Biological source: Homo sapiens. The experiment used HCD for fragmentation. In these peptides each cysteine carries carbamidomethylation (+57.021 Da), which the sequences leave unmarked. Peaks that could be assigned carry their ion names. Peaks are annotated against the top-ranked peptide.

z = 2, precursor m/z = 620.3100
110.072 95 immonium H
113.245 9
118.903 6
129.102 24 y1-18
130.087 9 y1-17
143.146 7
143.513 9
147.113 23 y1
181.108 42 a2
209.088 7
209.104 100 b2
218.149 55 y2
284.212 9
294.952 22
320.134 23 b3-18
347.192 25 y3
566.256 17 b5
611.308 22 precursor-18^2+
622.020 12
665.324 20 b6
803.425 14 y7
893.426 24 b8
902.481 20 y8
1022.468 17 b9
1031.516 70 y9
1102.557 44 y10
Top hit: HAEVEVVEEAK
Posterior probability: 90%
Other possibilities: none
Formula: C53H86N14O20
Mass error: -7.1 ppm
Explained intensity: 89%
Bonds covered: 9 of 10
Protein match: Casein kinase I isoform gamma-1 (CSNK1G1, Q9HCP0)
Taxon: Homo sapiens
Precursor neutral mass: 1238.605 Da